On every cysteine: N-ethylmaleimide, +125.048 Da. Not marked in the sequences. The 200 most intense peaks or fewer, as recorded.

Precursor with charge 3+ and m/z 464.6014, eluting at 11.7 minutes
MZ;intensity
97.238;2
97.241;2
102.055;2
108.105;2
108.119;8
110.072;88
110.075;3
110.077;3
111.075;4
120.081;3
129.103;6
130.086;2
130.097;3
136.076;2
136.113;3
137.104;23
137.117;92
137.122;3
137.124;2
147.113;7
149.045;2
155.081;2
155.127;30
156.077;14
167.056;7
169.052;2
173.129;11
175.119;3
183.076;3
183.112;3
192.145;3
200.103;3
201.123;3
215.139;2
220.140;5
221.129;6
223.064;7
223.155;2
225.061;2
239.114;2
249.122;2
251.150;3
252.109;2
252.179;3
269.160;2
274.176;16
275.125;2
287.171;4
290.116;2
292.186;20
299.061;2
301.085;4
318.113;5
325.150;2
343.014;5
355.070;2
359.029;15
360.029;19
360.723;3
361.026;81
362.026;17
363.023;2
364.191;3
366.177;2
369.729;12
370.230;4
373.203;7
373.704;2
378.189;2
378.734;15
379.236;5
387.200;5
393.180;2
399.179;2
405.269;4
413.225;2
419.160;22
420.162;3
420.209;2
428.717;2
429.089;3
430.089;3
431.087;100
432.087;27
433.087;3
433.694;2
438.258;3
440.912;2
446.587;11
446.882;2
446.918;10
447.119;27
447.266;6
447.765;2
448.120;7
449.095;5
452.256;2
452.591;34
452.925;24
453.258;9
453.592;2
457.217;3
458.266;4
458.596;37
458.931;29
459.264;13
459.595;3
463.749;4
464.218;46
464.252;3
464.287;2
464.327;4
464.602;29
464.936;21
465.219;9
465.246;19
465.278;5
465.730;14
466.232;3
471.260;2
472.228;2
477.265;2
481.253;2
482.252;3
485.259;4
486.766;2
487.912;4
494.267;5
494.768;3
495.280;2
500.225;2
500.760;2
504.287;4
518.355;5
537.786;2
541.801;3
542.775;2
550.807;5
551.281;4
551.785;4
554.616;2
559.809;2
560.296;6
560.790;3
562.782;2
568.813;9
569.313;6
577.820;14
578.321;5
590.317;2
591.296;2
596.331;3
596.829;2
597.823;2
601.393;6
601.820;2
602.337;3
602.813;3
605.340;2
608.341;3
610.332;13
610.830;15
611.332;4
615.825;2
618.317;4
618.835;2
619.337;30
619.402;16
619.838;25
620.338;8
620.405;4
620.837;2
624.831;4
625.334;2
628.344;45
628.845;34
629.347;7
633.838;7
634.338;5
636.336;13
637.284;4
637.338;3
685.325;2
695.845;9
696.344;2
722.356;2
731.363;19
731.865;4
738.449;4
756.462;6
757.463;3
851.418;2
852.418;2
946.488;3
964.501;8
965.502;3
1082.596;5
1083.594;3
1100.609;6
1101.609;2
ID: K[+8.0142]TFNHHTLIHK[+8.0142] - 0.99
Theoretical neutral mass: 1390.7805 Da
Bonds covered: 10 of 10
Taxon: Drosophila melanogaster
Measured neutral mass: 1390.782 Da
Stretches of unproven order: none
Assignments: y1 at 155.127; y2 at 292.186; y3 at 405.269; y4 at 518.355; y5 at 619.402; y6 at 756.462; y6^2 at 378.734; y7^2 at 447.266; y8^2 at 504.287; y9^2 at 577.820; y10^2 at 628.344; b5 at 636.336; b6^2 at 387.200; b8^2 at 494.267; b9 at 1100.609; b9^2 at 550.807; b10^2 at 619.337; y1-18 at 137.117; y2-18 at 274.176; y5-18 at 601.393; y6-18 at 738.449; y6-18^2 at 369.729; y7-18^2 at 438.258; y8-18^2 at 495.280; y9-18^2 at 568.813; b4-17 at 482.252; b7-18^2 at 428.717; b8-18^2 at 485.259; b9-18 at 1082.596; b9-18^2 at 541.801; b10-18^2 at 610.332; b10-17^2 at 610.830; a5 at 608.341; precursor-18^3 at 458.596; precursor^3 at 464.602; int(FNH) at 399.179; int(TFNH) at 500.225; imm H at 110.072; imm F at 120.081; imm H M+1 at 111.075; y6-18^2 M+1 at 370.230; y6^2 M+1 at 379.236; y7^2 M+1 at 447.765; precursor-18^3 M+1 at 458.931; precursor-18^3 M+2 at 459.264; precursor-18^3 M+3 at 459.595; precursor^3 M+1 at 464.936; b8^2 M+1 at 494.768; y9-18^2 M+1 at 569.313; y9^2 M+1 at 578.321; b10-17^2 M+1 at 611.332; b10^2 M+1 at 619.838; b10^2 M+2 at 620.338; y5 M+1 at 620.405; b10^2 M+3 at 620.837; y10^2 M+1 at 628.845; y10^2 M+2 at 629.347; b5 M+1 at 637.338; y6 M+1 at 757.463; b9-18 M+1 at 1083.594; b9 M+1 at 1101.609

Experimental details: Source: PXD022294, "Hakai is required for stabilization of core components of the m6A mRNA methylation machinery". The sample comes from Drosophila melanogaster. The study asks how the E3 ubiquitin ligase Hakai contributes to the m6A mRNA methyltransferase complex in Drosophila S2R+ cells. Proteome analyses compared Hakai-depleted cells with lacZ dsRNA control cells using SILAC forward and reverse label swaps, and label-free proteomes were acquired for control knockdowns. Sample conditions: strain: S2R+; material: cells; silac mix: Hakai knockdown (heavy) vs lacZ control knockdown (light), forward. Protein digestion was performed with trypsin. Tandem mass spectra were obtained on Q Exactive Plus by means of HCD fragmentation.